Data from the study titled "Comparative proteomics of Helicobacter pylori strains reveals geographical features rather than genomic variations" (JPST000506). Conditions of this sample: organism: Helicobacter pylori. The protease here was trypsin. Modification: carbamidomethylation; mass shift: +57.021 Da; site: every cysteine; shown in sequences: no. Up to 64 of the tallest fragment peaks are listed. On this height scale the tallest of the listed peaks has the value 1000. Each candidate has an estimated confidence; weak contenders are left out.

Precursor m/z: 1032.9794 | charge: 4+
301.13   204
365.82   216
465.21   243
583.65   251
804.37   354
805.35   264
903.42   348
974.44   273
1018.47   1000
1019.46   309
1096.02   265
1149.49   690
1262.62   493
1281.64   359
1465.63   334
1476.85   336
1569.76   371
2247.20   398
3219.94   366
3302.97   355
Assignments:
1262.62 y11
301.13 b2 +YH
804.37 b6
903.42 b7 +V
1018.47 b8 +D
1149.49 b9 +M
1096.02 y19-NH3++
Leading candidate: YHDQFIVDMIQGGAGTSTNMNMNEVIANLALEYM(+15.99)GHK - uncertain
Neutral mass: 4127.888 Da